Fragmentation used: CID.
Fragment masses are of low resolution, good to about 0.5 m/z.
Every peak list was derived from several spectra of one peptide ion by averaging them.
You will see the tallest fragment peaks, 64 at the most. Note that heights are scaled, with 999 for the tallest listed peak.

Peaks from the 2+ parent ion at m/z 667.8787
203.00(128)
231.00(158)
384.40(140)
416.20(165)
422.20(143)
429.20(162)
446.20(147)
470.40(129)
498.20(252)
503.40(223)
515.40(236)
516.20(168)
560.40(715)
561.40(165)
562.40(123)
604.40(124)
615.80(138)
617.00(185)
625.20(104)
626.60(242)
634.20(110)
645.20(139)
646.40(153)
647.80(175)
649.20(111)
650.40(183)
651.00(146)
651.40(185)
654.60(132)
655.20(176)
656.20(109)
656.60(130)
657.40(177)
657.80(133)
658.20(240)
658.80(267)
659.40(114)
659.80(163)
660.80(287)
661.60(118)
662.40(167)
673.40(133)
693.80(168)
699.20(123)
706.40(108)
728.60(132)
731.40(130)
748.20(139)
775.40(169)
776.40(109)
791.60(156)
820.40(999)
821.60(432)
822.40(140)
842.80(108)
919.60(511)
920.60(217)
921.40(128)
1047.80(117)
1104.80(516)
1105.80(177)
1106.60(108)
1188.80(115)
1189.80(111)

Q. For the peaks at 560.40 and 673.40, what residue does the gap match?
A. The gap equals 113.00 and corresponds to leucine or isoleucine (L/I), which has a residue mass of 113.08.

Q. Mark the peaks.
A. 503.40 is y5; 560.40 is y6; 673.40 is y7; 820.40 is y8; 919.60 is y9; 1047.80 is y10; 1104.80 is y11; 416.20 is b4; 515.40 is b5; 662.40 is b6; 775.40 is b7; 1188.80 is b12; 498.20 is b5-17; 658.80 is parent-18^2; 561.40 is y6 13C; 776.40 is b7 13C; 821.60 is y8 13C; 920.60 is y9 13C; 1105.80 is y11 13C

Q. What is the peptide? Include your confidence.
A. MVGQVFLGGSVLK (secure, 99%)

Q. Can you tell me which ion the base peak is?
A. The ion y8 gives the peak at m/z 820.40; it corresponds to the last 8 residues (FLGGSVLK), charge 1+.

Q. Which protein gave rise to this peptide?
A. Methanethiol oxidase (selenbp1, Q6PHD9), residues 346 to 358.

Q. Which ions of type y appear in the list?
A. y5, y6, y7, y8, y9, y10 and y11.